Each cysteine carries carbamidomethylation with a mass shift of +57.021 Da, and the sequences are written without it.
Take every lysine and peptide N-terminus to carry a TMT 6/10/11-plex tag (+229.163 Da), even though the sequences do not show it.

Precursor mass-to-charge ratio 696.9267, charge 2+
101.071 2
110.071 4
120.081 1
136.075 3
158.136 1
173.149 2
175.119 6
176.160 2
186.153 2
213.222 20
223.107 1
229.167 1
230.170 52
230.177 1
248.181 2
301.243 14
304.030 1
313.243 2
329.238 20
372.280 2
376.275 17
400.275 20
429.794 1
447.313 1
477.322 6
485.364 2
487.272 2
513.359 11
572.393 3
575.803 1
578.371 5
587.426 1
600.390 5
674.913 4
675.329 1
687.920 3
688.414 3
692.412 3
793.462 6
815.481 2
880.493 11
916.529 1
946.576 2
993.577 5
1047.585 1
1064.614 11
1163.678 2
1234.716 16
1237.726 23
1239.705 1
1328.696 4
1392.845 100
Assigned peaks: 230.170: tag ion; 301.243: a1; 329.238: b1; 372.280: a2; 376.275: y1; 400.275: b2; 477.322: y2; 485.364: a3; 513.359: b3; 572.393: a4; 578.371: y3; 600.390: b4; 687.920: precursor-H2O++; 688.414: precursor-NH3++; 692.412: y4; 793.462: y5; 815.481: b6; 880.493: y6; 916.529: b7; 993.577: y7; 1047.585: y8-NH3; 1064.614: y8; 1392.845: precursor
Interpretation: VALSTNTTK [firm]
Modified residues: only the fixed ones; Matched intensity: 73%; Cleavages seen: 8 of 8; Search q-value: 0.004; Protein's organism: Homo sapiens; Neutral mass: 1391.839 Da; Stretches of unproven order: none

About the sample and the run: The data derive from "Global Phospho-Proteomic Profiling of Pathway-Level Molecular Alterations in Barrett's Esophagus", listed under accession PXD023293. The sample was prepared from Homo sapiens. Conditions of this sample: material: esophageal biopsy; multiplexed: Barrett's esophagus, paired adjacent normal and non-Barrett's control biopsies. Digestion was done with trypsin. Tandem mass spectra were obtained on Q Exactive HF-X. The software merged each recognised isotope cluster into one peak at charge 1.